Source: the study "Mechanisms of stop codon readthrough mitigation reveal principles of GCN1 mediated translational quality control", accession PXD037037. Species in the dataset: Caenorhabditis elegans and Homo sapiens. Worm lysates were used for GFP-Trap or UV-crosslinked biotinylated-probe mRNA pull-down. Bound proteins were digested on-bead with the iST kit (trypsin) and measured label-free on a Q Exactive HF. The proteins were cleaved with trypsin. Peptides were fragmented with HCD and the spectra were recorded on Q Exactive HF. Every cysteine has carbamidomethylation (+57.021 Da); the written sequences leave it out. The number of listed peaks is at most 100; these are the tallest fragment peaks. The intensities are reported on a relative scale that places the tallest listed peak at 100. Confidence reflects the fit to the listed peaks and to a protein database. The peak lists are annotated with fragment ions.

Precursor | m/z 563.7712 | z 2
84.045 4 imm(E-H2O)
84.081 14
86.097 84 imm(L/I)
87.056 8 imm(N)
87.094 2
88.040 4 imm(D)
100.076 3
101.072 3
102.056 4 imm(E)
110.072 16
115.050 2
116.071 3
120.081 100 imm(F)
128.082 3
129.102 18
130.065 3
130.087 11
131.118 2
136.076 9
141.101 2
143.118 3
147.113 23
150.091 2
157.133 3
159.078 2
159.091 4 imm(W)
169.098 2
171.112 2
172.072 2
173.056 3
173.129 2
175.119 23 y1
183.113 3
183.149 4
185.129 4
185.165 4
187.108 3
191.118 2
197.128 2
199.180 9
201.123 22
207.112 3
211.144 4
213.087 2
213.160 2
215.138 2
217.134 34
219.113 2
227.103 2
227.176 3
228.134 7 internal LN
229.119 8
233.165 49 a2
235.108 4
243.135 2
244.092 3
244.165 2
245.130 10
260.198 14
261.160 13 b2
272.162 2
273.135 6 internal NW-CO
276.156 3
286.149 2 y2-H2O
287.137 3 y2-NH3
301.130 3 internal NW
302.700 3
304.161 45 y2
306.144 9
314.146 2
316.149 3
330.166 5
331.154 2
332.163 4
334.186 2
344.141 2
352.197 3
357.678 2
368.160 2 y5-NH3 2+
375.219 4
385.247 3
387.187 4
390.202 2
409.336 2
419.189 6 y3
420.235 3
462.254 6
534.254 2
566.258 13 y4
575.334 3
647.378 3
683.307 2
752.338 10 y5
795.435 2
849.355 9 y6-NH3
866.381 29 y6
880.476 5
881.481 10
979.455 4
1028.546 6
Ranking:
#1 FLNWFDER, probability 99%
Elemental formula: C54H71N13O14 | Monoisotopic mass: 1125.5243 Da | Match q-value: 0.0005 | Precursor neutral mass: 1125.528 Da